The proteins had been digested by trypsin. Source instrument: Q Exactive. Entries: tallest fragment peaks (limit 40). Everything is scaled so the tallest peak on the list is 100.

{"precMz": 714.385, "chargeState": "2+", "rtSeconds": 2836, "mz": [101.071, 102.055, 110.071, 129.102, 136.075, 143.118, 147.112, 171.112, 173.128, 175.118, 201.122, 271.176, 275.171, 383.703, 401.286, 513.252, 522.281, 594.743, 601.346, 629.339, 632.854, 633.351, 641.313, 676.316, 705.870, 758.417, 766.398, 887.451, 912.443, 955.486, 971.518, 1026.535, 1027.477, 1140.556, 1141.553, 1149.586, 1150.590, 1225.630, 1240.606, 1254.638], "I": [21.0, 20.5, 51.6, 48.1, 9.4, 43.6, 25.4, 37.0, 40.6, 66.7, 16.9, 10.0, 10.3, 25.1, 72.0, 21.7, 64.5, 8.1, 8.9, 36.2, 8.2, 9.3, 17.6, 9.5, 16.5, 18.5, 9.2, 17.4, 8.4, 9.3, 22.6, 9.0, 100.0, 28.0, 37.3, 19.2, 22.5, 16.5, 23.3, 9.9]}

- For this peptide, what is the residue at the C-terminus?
  That is arginine (R).

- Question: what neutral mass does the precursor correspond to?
  The calculation (m/z − 1.00728) × 2 returns 1426.755 Da.

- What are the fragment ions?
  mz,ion
175.118,y1 +R
401.286,y3 +LI
758.417,y6 +NQD
887.451,y7 +E
522.281,y8 2+ +R
629.339,y10 2+ +VD
171.112,b2 +AV
912.443,b8
1027.477,b9 +D
1140.556,b10 +L
271.176,y2-NH3
1026.535,y8-NH3
1141.553,y9-NH3
1240.606,y10-NH3
143.118,a2
705.870,parent-NH3 2+
101.071,immonium Q
102.055,immonium E

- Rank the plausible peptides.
  1. AVVDRENQDLIR: 99%